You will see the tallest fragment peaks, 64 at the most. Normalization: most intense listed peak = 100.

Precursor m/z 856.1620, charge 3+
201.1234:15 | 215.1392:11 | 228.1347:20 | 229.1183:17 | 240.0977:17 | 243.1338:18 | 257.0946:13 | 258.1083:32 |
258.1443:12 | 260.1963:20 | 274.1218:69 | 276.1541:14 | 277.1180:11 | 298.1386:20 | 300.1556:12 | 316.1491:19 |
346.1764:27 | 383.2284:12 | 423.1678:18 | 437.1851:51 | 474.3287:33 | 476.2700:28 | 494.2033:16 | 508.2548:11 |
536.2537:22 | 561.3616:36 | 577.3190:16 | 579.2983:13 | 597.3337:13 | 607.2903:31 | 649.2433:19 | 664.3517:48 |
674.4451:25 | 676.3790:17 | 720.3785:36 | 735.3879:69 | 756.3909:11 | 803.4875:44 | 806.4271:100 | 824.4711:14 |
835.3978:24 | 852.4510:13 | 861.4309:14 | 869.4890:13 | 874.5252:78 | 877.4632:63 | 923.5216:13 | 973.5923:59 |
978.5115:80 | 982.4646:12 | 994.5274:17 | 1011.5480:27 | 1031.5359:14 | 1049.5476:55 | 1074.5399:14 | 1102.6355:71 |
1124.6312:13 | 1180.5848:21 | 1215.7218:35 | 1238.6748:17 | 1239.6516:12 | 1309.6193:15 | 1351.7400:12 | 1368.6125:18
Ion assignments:
y_2 +LK 260.1963
y_4 +TL 474.3287
y_5 +S 561.3616
y_6 +L 674.4451
y_7 +E 803.4875
y_8 +A 874.5252
y_9 +V 973.5923
y_10 +E 1102.6355
y_11 +L 1215.7218
b_2 +LD 229.1183
b_3 +S 316.1491
b_7 756.3909
b_10 +IAA 1011.5480
b_11 +L 1124.6312
b_12 +N 1238.6748
b_3-18 298.1386
b_8-17 852.4510
b_10-17 994.5274
a_2 201.1234
internal-EVA 300.1556
Sequence: LDSIVNNIAALNLLEVAELSTLLK
Conf.: high
Mods: none; Elemental formula: C115H200N28O37; Mass error: +0.5 ppm; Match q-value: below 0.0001; Species: Drosophila melanogaster; Order not fixed by the main ion series: L1-D2, I4-N7, I8-A10, T21-L22, L23-K24
Probable second peptide in the scan: LC[Carbamidomethyl]YVALDFEQEM[Oxidation]ATAAASTSLEK (3+), giving b_2 274.1218, y_2 276.1541, b_3 437.1851, y_4 476.2700, b_4 536.2537, y_5 577.3190, b_5 607.2903, y_6 664.3517, b_6 720.3785, y_7 735.3879, y_8 806.4271, b_7 835.3978, y_9 877.4632, y_10 978.5115, b_8 982.4646, y_11 1049.5476, b_11 1368.6125

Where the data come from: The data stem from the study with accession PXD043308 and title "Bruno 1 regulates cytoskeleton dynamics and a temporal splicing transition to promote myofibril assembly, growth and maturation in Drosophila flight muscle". This sample is of Drosophila melanogaster origin. Sample details: material: flight muscle. Cleavage enzyme: trypsin. Instrument used: Q Exactive HF. Fragmentation used: HCD.